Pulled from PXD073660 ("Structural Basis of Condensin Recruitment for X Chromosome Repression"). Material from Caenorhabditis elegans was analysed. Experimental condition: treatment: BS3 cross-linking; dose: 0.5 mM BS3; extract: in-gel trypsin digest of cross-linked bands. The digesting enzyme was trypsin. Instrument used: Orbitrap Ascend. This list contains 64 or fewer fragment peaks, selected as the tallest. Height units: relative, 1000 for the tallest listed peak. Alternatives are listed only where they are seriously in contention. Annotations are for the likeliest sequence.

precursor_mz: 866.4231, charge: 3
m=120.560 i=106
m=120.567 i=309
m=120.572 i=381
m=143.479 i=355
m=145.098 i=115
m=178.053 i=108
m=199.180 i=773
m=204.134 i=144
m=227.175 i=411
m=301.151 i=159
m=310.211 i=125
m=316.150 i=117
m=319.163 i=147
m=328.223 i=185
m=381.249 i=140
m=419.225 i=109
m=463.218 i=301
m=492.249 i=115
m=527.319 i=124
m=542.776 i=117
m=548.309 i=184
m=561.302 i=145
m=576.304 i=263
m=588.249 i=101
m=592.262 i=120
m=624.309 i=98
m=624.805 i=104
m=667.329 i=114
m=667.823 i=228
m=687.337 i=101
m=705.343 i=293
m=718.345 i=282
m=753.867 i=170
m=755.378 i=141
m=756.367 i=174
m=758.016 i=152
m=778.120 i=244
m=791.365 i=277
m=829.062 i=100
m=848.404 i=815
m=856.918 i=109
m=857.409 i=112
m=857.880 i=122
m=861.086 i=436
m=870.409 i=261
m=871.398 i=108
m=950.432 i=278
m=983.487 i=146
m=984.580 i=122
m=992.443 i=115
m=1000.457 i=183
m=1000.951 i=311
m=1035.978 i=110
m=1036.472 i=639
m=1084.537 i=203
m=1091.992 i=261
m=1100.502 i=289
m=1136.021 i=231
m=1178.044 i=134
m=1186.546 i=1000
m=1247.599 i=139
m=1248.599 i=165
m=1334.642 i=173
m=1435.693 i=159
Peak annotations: 199.180 = a2, 204.134 = y2, 227.175 = b2, 301.151 = y3-NH3, 310.211 = b3-H2O, 328.223 = b3, 381.249 = b4-H2O, 419.225 = y4, 492.249 = internal YTLN, 527.319 = b5, 561.302 = y6, 667.329 = y13++, 667.823 = b14-NH3++, 755.378 = y8, 1000.457 = y20++, 1000.951 = y20++ 13C, 1035.978 = y21++, 1247.599 = b13-NH3, 1248.599 = b13-NH3 13C
Best match: IITAQATGKGC[+47.9847]ATSYTLNGHAATNGK [very weak]